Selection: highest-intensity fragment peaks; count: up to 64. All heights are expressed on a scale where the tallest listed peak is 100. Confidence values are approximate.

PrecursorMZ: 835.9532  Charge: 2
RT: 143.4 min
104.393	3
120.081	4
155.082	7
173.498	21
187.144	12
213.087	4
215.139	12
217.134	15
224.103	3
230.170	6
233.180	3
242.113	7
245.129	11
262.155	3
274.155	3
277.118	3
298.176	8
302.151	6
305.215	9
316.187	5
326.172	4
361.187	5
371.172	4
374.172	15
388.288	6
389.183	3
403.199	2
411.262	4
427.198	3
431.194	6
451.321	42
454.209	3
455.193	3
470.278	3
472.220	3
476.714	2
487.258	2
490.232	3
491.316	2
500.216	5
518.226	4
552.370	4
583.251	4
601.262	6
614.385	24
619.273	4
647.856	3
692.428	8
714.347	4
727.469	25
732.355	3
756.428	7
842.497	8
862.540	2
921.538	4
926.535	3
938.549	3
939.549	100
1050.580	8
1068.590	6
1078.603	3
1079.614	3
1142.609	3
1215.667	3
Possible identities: {"ITSGPFEPDLYK(+304.21)": 0.99}
PTMs: a TMTpro tag on K12; Precursor error: +1.8 ppm; Share of listed intensity explained: 69%; Protein match: Proliferation-associated protein 2G4 (Pa2g4, P50580); Location: 333-344; Order not shown by the fragments: I1-T2, S3-P5
Peak assignments: 120.081 imm(F), 155.082 int. GP, 187.144 a2, 213.087 int. PD, 215.139 b2, 217.134 int. PF-CO, 224.103 int. SGP-H2O, 242.113 int. SGP, 245.129 int. PF, 277.118 int. FE, 302.151 int. GPF, 305.215 intact tag, 326.172 int. PDL, 374.172 int. PFE, 389.183 int. SGPF, 431.194 int. GPFE, 451.321 y1, 614.385 y2, 647.856 y8-H2O++, 714.347 b7-H2O, 727.469 y3, 732.355 b7, 842.497 y4, 921.538 y5-H2O, 939.549 y5, 1050.580 y6-H2O, 1068.590 y6, 1215.667 y7

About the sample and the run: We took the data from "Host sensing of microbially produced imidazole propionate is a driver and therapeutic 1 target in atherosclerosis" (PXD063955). Sample source (organism): Mus musculus. The proteins had been digested by trypsin. Instrument: Orbitrap Fusion (fragmentation by HCD).